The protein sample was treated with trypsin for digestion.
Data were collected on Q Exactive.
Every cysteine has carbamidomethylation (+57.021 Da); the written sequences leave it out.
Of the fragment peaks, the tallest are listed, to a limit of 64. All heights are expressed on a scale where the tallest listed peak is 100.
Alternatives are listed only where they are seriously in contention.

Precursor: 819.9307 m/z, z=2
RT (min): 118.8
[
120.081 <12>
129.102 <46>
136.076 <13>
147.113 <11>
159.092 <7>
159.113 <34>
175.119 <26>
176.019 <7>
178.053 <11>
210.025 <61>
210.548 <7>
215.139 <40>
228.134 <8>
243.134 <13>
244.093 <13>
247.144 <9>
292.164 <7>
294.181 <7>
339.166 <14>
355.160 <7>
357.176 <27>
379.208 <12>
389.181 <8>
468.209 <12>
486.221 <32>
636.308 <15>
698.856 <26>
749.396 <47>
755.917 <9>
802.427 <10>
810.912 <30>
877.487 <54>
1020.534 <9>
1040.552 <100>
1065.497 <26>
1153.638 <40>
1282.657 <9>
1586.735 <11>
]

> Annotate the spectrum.
175.119 (y1+) | 379.208 (y3+) | 636.308 (y5+) | 749.396 (y6+) | 877.487 (y7+) | 1040.552 (y8+) | 1153.638 (y9+) | 698.856 (y11++) | 243.134 (b2+) | 357.176 (b3+) | 486.221 (b4+) | 339.166 (b3-H2O+) | 468.209 (b4-H2O+) | 215.139 (a2+) | 810.912 (precursor-H2O++) | 228.134 (LN internal) | 244.093 (NE internal) | 292.164 (YK internal) | 120.081 (immonium F) | 136.076 (immonium Y)

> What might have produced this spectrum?
ELNEIYKIQEGFR (prob. 99%)

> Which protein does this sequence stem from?
Inwardly rectifying potassium channel 2, isoform D (Irk2, A0A0B4LHI9), residues 421 to 433; number of other genes with the same peptide: 1.